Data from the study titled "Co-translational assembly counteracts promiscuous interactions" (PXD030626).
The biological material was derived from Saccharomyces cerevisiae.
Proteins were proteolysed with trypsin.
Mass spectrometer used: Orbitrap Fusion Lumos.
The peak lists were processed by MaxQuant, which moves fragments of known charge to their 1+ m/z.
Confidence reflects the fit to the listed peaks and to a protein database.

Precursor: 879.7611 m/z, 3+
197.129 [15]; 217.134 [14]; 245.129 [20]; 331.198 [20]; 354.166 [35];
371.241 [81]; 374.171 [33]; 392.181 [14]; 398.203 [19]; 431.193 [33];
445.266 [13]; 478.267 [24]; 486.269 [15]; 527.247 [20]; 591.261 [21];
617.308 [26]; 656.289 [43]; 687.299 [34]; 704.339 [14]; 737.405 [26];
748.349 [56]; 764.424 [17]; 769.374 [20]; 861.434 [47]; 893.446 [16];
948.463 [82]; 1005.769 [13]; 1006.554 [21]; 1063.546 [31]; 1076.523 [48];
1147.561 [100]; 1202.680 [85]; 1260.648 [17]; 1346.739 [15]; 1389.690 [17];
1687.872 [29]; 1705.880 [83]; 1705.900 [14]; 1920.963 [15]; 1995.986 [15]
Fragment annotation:
y3: 371.241
y4: 486.269
y5: 617.308
y6: 748.349
y7: 861.434
y8: 948.463
y9: 1076.523
y10: 1147.561
y11: 1260.648
y12: 1389.690
b6-H2O: 591.261
b7-H2O: 704.339
internal PV: 197.129
internal PSNV: 398.203
internal PSNVE: 527.247
internal PSNVEE: 656.289
Possible sequences:
- AMFSATIPSNVEEIAQSIMMDPVR (90%)
Modified residues: none | Formula: C113H185N29O37S3 | Calculated mass: 2636.2648 Da | Matched intensity: 49% | Backbone bonds with an ion: 10 of 23 | Source protein: ATP-dependent RNA helicase ROK1 (ROK1, P45818) | Position in protein: 309-332 | Observed mass: 2636.261 Da